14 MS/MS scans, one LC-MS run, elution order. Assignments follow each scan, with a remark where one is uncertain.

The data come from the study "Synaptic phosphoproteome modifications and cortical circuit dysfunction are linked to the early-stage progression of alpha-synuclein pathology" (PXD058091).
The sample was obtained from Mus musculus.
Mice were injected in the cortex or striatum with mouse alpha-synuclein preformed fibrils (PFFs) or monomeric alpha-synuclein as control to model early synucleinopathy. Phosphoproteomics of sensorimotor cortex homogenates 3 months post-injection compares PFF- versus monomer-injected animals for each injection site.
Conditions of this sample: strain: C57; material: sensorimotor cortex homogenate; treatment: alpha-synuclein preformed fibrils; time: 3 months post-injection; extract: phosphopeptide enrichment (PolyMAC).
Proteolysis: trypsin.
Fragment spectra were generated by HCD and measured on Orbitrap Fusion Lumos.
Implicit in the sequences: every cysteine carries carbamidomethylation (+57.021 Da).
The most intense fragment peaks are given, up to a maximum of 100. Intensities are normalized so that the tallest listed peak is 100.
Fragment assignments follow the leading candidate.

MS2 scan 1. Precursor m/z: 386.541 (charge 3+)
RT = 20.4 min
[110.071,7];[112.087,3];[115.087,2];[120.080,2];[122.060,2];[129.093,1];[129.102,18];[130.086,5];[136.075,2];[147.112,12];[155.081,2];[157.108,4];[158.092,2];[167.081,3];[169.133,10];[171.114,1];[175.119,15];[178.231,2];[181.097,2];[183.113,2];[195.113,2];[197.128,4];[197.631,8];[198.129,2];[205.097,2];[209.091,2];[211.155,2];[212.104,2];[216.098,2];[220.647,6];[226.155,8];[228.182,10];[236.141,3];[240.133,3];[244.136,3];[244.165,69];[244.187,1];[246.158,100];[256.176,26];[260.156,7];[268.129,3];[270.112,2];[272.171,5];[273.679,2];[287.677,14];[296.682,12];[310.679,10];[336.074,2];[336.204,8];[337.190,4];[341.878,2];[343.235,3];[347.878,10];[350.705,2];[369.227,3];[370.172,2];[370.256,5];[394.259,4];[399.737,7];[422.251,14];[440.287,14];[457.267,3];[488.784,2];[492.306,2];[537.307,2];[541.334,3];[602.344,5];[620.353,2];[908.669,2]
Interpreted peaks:
112.087	immonium R-NH3
120.080	b2-NH3 2+
129.102	y1-H2O
130.086	y1-NH3
147.112	y1
220.647	y4 2+
226.155	y2-H2O
228.182	a2
244.165	y2
256.176	b2
260.156	b5-H3PO4 2+
310.679	b6-H3PO4 2+
336.204	b3-NH3
343.235	y3
422.251	b4-H3PO4
440.287	y4
457.267	b9-H3PO4 2+
541.334	y5
620.353	b6-H3PO4
Peptide candidates: {"RVPS(+79.97)PTPVPK": 0.98}

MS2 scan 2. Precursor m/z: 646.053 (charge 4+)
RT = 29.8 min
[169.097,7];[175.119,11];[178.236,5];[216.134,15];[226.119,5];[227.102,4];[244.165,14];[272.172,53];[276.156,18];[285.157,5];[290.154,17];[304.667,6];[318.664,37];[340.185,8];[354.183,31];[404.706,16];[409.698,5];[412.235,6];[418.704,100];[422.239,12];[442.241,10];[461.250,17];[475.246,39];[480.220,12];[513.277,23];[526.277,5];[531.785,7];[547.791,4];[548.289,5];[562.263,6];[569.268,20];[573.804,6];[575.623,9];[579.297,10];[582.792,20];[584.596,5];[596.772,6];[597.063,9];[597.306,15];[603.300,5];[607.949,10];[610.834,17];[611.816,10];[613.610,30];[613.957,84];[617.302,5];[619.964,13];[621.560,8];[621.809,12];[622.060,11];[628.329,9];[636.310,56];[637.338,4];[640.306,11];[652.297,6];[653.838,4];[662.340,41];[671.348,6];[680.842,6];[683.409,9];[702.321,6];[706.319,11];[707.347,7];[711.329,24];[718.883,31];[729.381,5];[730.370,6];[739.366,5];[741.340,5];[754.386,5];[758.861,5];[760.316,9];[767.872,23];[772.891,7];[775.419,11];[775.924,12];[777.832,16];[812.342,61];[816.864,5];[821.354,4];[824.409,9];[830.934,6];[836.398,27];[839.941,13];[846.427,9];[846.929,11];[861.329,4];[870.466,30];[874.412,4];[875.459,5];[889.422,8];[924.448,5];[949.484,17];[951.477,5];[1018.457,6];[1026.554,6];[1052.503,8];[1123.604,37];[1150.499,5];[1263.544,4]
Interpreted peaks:
175.119	y1
272.172	y2
290.154	b5 2+
318.664	b6 2+
354.183	b7 2+
409.698	b8-H2O 2+
418.704	b8 2+
442.241	b4
475.246	b9 2+
513.277	y10-H3PO4 2+
531.785	b10 2+
562.263	y10 2+
573.804	b11-NH3 2+
579.297	b5
596.772	y11-H3PO4 2+
621.560	prec-H3PO4 4+
621.809	prec-H3PO4 4+ iso1
622.060	prec-H3PO4 4+ iso2
637.338	b12-H2O 2+
711.329	y13-H3PO4 2+
729.381	b14-H3PO4 2+
760.316	y13 2+
767.872	y14-H3PO4 2+
772.891	b15-H3PO4 2+
816.864	y14 2+
824.409	y15-H3PO4 2+
836.398	b8
924.448	y17-H3PO4 2+
949.484	b9
Peptide candidates: {"ARVDHGAEIITQS(+79.97)PSRSSVAS(+79.97)PR": 0.80, "ARVDHGAEIIT(+79.97)QSPSRSSVAS(+79.97)PR": 0.05}
Same sequence; the site is what is uncertain.

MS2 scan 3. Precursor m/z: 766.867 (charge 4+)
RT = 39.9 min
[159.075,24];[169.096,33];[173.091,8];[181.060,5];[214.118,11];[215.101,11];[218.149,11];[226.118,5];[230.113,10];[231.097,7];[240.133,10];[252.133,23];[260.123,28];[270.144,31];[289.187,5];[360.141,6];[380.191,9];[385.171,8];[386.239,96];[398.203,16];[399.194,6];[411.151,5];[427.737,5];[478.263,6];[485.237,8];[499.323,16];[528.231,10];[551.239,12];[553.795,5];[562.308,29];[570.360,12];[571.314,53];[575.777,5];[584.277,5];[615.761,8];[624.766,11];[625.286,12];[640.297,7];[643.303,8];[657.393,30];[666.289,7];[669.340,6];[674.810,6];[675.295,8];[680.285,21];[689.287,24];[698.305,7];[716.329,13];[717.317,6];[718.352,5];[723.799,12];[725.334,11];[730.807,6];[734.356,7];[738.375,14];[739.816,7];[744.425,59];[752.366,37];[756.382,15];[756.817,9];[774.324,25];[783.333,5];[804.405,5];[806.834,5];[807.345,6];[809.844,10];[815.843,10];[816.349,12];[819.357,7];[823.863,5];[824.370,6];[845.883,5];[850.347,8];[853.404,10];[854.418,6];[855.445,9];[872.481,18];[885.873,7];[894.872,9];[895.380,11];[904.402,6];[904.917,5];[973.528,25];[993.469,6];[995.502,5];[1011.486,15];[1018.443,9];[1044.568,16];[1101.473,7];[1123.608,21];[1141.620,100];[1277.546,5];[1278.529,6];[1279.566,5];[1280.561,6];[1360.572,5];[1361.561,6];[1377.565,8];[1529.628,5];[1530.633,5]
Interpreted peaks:
159.075	b2
169.096	PA internal
173.091	AT internal
218.149	y2
230.113	TQ internal
231.097	TE internal
240.133	PAA internal
252.133	ATP-H2O internal
260.123	b3
270.144	ATP internal
289.187	y3
360.141	TEE internal
385.171	PATD internal
386.239	y4
398.203	PATQ internal
427.737	y9-H2O 2+
478.263	y10-H2O 2+
485.237	PATQS internal
499.323	y5
528.231	PATEE internal
562.308	y12-H2O 2+
570.360	y6
571.314	y12 2+
657.393	y7
744.425	y8
809.844	b16-H2O 2+
872.481	y9
973.528	y10
1011.486	b11-H3PO4
1044.568	y11
1123.608	y12-H2O
1141.620	y12
1277.546	b13
1361.561	b14-NH3
Peptide candidates: {"SATPATDGRAT(+79.97)PATEESTVPATQSSALPAAK": 0.75, "SATPAT(+79.97)DGRATPATEESTVPATQSSALPAAK": 0.15}
Same sequence; the site is what is uncertain.

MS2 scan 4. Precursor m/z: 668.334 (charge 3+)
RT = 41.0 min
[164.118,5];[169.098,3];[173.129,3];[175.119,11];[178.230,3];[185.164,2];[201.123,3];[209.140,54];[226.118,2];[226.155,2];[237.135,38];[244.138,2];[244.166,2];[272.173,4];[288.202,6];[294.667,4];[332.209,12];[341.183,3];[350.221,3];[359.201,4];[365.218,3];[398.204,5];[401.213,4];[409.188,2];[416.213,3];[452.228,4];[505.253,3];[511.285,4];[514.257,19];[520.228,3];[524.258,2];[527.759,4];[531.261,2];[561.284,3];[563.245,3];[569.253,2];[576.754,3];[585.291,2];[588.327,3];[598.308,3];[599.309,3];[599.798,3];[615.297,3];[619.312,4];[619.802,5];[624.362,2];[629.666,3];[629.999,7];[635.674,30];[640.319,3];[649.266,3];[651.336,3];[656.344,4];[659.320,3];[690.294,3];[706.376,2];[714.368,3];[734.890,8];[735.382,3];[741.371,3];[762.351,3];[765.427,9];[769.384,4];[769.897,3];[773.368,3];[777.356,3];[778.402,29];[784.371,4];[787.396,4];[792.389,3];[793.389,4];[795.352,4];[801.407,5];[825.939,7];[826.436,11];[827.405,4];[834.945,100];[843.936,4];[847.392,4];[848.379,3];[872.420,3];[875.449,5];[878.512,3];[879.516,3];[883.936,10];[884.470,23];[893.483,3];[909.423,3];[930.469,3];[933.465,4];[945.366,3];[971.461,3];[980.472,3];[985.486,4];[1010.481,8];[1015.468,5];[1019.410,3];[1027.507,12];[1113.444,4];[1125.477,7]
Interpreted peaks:
173.129	LS-CO internal
175.119	y1
201.123	LS internal
209.140	a2
237.135	b2
244.138	y2-H3PO4
332.209	b3-H2O
350.221	b3
401.213	y6-H3PO4 2+
514.257	y8-H3PO4 2+
563.245	y8 2+
599.309	y10-H3PO4 2+
635.674	prec-H3PO4 3+
706.376	y12-H3PO4 2+
734.890	y13-H3PO4 2+
765.427	b8
778.402	y14-H3PO4 2+
784.371	PEHTYR internal
801.407	y6-H3PO4
834.945	y15-H3PO4 2+
878.512	b9
883.936	y15 2+
884.470	y16-H3PO4 2+
933.465	y16 2+
1027.507	y8-H3PO4
1125.477	y8
Peptide candidates: {"HVLSGTLGIPEHTYRS(+79.97)R": 0.80, "HVLSGTLGIPEHT(+79.97)YRSR": 0.15}
Same sequence; the site is what is uncertain.

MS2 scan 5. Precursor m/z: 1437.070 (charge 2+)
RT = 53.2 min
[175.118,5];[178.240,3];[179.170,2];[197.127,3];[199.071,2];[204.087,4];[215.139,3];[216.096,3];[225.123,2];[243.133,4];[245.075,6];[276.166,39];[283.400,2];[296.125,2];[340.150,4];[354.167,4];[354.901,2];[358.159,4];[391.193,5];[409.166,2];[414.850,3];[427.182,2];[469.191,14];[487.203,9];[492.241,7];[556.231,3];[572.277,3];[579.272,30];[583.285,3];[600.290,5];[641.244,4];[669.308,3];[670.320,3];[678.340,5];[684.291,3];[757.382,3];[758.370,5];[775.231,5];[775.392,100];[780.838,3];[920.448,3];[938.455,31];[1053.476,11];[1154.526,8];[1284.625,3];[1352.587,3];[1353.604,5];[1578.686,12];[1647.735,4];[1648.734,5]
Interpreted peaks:
175.118	y1
197.127	PV internal
215.139	a2
216.096	SQ internal
225.123	b2-H2O
243.133	b2
245.075	ED internal
276.166	y2
340.150	IED-H2O internal
354.167	b3-H2O
358.159	IED internal
391.193	y3
469.191	b4-H2O
487.203	b4
492.241	y4
579.272	y5
600.290	b5
669.308	b6-H2O
678.340	y6
757.382	y7-H2O
758.370	y7-NH3
775.392	y7
920.448	y8-H2O
938.455	y8
1053.476	y9
1154.526	y10
1352.587	y12-H3PO4
1578.686	y14-H3PO4
Peptide candidates: {"EIEDLSQSQS(+79.97)PES(+79.97)ETDYPVSTDTR": 0.55, "EIEDLSQS(+79.97)QSPES(+79.97)ETDYPVSTDTR": 0.20, "EIEDLS(+79.97)QSQSPES(+79.97)ETDYPVSTDTR": 0.20}
Same sequence; the site is what is uncertain.

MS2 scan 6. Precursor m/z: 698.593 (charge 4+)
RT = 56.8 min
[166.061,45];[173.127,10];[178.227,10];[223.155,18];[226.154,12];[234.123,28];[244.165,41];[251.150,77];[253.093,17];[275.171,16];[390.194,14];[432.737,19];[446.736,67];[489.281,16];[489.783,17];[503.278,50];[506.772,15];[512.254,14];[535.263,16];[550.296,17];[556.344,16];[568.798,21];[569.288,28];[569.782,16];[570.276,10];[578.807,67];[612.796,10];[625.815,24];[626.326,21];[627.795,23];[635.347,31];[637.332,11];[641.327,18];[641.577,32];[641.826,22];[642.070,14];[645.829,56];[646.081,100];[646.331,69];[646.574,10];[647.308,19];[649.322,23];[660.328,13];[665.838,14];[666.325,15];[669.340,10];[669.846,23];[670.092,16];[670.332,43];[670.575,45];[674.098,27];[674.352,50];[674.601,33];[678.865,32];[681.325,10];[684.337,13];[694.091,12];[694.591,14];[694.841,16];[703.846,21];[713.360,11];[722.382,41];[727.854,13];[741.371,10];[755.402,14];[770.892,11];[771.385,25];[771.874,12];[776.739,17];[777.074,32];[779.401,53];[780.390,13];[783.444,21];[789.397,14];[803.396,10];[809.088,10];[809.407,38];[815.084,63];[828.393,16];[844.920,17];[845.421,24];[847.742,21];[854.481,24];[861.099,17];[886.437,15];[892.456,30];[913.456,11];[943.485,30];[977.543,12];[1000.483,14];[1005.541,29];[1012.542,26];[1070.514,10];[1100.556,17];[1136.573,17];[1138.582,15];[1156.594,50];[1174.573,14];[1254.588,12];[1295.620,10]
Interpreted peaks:
223.155	a2
226.154	y2-H2O
244.165	y2
251.150	b2
253.093	HD internal
446.736	b7 2+
503.278	b8 2+
550.296	y11-H3PO4 2+
568.798	b9 2+
578.807	y12-H3PO4 2+
625.815	b10 2+
627.795	y12 2+
635.347	y13-H3PO4 2+
660.328	b11-H2O 2+
669.340	b11 2+
674.098	prec-H3PO4 4+
674.352	prec-H3PO4 4+ iso1
674.601	prec-H3PO4 4+ iso2
678.865	y14-H3PO4 2+
684.337	y13 2+
694.091	prec-H2O 4+
703.846	b12-H2O 2+
722.382	y15-H3PO4 2+
727.854	y14 2+
779.401	y16-H3PO4 2+
783.444	y7-H3PO4
789.397	b14-NH3 2+
809.407	y22 3+
828.393	y16 2+
844.920	y17-H3PO4 2+
845.421	y17-H3PO4 2+ iso1
847.742	y23 3+
854.481	y8-H3PO4
892.456	b7
1005.541	b8
1012.542	y10-H3PO4
1254.588	y12
Peptide candidates: {"IHDLREQLMNSSLGSGTASLRS(+79.97)NPK": 0.65, "IHDLREQLMNSSLGSGTAS(+79.97)LRSNPK": 0.30}
Same sequence; the site is what is uncertain.

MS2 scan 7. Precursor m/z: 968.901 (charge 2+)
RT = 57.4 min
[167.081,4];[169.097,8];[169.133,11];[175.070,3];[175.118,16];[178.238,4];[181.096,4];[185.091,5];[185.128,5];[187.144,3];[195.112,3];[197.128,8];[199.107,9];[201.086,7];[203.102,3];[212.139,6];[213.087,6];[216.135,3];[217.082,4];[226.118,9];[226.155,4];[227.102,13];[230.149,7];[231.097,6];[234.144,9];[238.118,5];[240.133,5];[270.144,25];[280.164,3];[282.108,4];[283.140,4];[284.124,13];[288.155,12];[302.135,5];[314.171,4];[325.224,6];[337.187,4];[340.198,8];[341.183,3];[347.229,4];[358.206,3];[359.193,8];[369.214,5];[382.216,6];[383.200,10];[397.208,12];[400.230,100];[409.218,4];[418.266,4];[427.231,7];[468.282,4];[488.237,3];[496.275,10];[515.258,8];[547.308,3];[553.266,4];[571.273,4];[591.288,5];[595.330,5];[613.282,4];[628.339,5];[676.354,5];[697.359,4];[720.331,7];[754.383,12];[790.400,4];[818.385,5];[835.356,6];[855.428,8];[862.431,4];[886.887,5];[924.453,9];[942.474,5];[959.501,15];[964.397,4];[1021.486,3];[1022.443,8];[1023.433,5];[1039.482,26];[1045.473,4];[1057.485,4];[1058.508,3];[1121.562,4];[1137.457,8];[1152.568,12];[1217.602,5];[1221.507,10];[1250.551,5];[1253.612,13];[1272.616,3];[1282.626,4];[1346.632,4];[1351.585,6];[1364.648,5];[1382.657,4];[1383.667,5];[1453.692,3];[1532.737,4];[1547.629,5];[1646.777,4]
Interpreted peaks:
175.070	b2
175.118	y1
270.144	b3-H2O
284.124	AET-H2O internal
288.155	b3
302.135	AET internal
314.171	LAE internal
341.183	b4-H2O
359.193	b4
382.216	y3-H2O
383.200	y3-NH3
400.230	y3
488.237	b5
515.258	y4
571.273	b6-H2O
628.339	y5
697.359	y6-H3PO4
754.383	y7-H3PO4
855.428	y8-H3PO4
1022.443	y9-H3PO4
1137.457	y10-H3PO4
1250.551	y11-H3PO4
1351.585	y12-H3PO4
Peptide candidates: {"SSLAETLDS(+79.97)TGS(+79.97)LDPQR": 0.50, "SSLAET(+79.97)LDSTGS(+79.97)LDPQR": 0.50}
Same sequence; the site is what is uncertain.

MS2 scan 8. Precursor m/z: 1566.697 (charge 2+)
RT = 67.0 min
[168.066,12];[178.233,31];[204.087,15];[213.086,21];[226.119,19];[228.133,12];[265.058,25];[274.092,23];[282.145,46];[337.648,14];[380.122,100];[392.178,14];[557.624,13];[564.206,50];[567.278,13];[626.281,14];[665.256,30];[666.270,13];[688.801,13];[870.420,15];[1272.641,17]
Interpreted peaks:
226.119	PGA internal
228.133	b2
265.058	y2-H2O
282.145	y3-H3PO4
380.122	y3
564.206	y5
567.278	y6-H3PO4
665.256	y6
Peptide candidates: {"QVVEYY(+79.97)ASQGISPGAPRPSTPAMTPSPS(+79.97)P": 0.15, "QVVEY(+79.97)YASQGISPGAPRPSTPAMTPSPS(+79.97)P": 0.15, "QVVEYYASQGIS(+79.97)PGAPRPSTPAMTPSPS(+79.97)P": 0.10, "QVVEYYASQGISPGAPRPST(+79.97)PAMTPSPS(+79.97)P": 0.10}
Same sequence; the site is what is uncertain.

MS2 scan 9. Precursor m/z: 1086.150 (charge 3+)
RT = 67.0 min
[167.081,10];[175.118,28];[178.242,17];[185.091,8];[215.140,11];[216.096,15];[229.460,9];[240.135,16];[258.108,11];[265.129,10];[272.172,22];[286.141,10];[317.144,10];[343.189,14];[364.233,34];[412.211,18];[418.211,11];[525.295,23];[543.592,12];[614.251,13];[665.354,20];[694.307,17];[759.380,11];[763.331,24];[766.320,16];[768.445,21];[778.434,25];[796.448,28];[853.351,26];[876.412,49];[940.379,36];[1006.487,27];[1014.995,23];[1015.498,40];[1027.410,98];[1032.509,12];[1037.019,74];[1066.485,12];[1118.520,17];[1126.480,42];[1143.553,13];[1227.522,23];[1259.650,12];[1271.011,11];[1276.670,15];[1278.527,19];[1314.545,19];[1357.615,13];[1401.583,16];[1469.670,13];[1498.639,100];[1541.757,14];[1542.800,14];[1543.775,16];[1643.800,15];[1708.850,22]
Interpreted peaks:
167.081	PS-H2O internal
175.118	y1
185.091	PS internal
216.096	TN internal
258.108	QE internal
286.141	TPS internal
317.144	TNT internal
343.189	b2
412.211	b3-H3PO4
525.295	b4-H3PO4
694.307	b5
763.331	b6-H2O
766.320	y6
796.448	b7-H3PO4
853.351	y7
876.412	b7-H2O
940.379	y8
1027.410	y9
1126.480	y10
1227.522	y11
1314.545	y12
1401.583	y13
1498.639	y14
Peptide candidates: {"RWS(+79.97)LASLPSSGYGTNTPSSTVSSSCSSQER": 0.98}

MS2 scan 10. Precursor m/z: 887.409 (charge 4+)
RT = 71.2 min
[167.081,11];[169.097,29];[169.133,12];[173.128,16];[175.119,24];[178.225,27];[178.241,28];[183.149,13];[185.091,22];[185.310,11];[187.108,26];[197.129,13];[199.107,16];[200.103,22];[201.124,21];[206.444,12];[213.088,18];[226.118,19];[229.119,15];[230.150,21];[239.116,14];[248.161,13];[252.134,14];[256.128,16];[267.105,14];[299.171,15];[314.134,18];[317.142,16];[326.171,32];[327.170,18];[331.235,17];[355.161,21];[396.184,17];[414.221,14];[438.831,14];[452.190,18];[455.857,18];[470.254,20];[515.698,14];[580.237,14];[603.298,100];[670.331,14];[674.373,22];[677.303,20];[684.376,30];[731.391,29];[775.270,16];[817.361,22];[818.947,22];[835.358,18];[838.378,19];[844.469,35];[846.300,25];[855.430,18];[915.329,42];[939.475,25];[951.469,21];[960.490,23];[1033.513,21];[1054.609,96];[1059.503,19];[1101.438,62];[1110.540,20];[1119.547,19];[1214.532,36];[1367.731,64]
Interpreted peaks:
167.081	SP-H2O internal
169.097	PA internal
185.091	SP internal
199.107	PT internal
200.103	QA internal
213.088	DP internal
226.118	PQ internal
230.150	y2-H2O
248.161	y2
256.128	ASP internal
314.134	PTD internal
326.171	DPI internal
414.221	y7-NH3 2+
452.190	b5-H3PO4
515.698	b10 2+
603.298	y5
677.303	b7-H3PO4
684.376	y12 2+
731.391	y6
775.270	b7
818.947	y15 2+
835.358	b9-H3PO4
844.469	y7
846.300	b8
915.329	b9-H2O
1054.609	y9
1101.438	b11
1110.540	y20 2+
1214.532	b12
1367.731	y12
Peptide candidates: {"HSGTS(+79.97)PQASPALLTEEGS(+79.97)PTAPTDPILKPEETK": 0.45, "HS(+79.97)GTSPQASPALLTEEGS(+79.97)PTAPTDPILKPEETK": 0.15, "HSGTS(+79.97)PQASPALLT(+79.97)EEGSPTAPTDPILKPEETK": 0.10, "HSGT(+79.97)SPQASPALLTEEGS(+79.97)PTAPTDPILKPEETK": 0.10}
Same sequence; the site is what is uncertain.

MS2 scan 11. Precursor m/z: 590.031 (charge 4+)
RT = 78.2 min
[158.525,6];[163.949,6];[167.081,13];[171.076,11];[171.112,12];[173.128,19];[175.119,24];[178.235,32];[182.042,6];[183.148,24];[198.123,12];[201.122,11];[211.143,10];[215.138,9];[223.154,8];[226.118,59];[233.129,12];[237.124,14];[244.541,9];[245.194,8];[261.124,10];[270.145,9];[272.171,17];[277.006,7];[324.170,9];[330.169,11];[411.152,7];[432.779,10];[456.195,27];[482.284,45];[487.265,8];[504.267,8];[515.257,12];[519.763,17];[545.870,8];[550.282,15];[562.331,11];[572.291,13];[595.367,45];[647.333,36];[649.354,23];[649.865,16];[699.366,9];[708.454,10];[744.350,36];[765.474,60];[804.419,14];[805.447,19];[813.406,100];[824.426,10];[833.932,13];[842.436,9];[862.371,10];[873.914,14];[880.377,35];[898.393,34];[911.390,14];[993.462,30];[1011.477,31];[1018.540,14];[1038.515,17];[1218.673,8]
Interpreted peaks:
175.119	y1
272.171	y2
324.170	y5 2+
456.195	y7 2+
519.763	y9-H3PO4 2+
550.282	y4
647.333	y5
813.406	y7-H3PO4
880.377	b8-H2O
898.393	b8
911.390	y7
993.462	b9-H2O
1011.477	b9
1038.515	y9-H3PO4
Peptide candidates: {"LQTHDESSLPLPQPS(+79.97)PFMPR": 0.90}

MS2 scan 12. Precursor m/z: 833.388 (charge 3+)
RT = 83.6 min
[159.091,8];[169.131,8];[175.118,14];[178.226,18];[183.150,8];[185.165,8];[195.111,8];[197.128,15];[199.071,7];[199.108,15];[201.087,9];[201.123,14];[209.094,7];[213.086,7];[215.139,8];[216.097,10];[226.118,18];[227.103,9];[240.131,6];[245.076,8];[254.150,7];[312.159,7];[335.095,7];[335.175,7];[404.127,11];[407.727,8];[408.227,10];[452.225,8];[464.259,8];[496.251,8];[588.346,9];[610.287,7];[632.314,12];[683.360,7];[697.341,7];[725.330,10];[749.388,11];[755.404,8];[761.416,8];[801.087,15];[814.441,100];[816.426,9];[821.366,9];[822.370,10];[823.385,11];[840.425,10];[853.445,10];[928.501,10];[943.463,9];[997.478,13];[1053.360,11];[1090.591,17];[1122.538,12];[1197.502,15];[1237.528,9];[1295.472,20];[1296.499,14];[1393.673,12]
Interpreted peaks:
407.727	y7 2+
464.259	y8 2+
588.346	y5
814.441	y7
1053.360	b10
1090.591	y9
1197.502	b12-H3PO4
1295.472	b12
Peptide candidates: {"HS(+79.97)SATESADSIEIYIPEAQTRL": 0.25, "HSS(+79.97)ATESADSIEIYIPEAQTRL": 0.20, "HSSATES(+79.97)ADSIEIYIPEAQTRL": 0.20, "HSSAT(+79.97)ESADSIEIYIPEAQTRL": 0.15}
Same sequence; the site is what is uncertain.

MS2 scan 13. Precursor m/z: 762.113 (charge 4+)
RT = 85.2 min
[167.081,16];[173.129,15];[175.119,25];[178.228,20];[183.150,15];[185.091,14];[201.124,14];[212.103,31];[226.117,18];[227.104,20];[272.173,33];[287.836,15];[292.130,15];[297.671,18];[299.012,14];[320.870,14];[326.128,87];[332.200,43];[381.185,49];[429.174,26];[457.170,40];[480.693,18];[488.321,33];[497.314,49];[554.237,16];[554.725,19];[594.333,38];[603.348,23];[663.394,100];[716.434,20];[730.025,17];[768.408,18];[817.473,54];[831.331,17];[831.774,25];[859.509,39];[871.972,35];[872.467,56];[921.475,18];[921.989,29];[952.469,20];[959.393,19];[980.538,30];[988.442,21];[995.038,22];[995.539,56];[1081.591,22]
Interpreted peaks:
175.119	y1
212.103	PN internal
272.173	y2
292.130	YQ internal
326.128	b3
332.200	y6-H3PO4 2+
381.185	y6 2+
429.174	a4
457.170	b4
497.314	y4
663.394	y6-H3PO4
831.331	b7
859.509	y8-H3PO4
871.972	y15-H3PO4 2+
872.467	y15-H3PO4 2+ iso1
959.393	b8
988.442	b16 2+
995.038	y17-H3PO4 2+
Peptide candidates: {"MGHMPNYQFVYQNLHDLPVPS(+79.97)PKPR": 0.90}

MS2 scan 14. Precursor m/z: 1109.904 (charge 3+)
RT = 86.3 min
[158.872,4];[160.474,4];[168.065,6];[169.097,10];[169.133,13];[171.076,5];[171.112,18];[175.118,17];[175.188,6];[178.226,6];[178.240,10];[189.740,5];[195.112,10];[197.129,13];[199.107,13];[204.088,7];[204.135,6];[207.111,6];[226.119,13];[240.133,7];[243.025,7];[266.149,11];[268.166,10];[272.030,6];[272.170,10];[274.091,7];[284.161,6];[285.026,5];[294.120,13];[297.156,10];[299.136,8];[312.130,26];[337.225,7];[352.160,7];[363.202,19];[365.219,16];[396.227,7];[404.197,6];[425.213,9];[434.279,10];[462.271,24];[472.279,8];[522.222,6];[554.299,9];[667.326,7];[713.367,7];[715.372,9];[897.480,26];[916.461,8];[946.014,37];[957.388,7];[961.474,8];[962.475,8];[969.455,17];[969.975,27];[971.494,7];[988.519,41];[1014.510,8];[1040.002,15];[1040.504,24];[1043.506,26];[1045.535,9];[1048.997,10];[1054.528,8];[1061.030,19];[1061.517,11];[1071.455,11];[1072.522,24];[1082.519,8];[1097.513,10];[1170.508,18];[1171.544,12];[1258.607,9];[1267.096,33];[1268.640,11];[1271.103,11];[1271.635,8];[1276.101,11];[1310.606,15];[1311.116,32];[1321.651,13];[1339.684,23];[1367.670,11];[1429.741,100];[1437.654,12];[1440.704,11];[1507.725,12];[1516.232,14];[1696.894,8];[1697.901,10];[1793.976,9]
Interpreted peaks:
175.118	y1
266.149	APP internal
268.166	PVA internal
284.161	VPS internal
363.202	APPP internal
365.219	PVAP internal
462.271	PVAPP internal
715.372	y14 2+
897.480	y18 2+
946.014	y19 2+
957.388	b9
971.494	y9-NH3
988.519	y9
1072.522	b12-H3PO4
1170.508	b12
1268.640	b14-H3PO4
1339.684	b15-H3PO4
1429.741	y14
1437.654	b15
1696.894	y17
1697.901	y17 iso1
1793.976	y18
Peptide candidates: {"KLS(+79.97)TTGSSDGGVPVAPPPAVPSSGLPASVMTNIR": 0.25, "KLSTTGS(+79.97)SDGGVPVAPPPAVPSSGLPASVMTNIR": 0.20, "KLST(+79.97)TGSSDGGVPVAPPPAVPSSGLPASVMTNIR": 0.15, "KLSTT(+79.97)GSSDGGVPVAPPPAVPSSGLPASVMTNIR": 0.15}
Same sequence; the site is what is uncertain.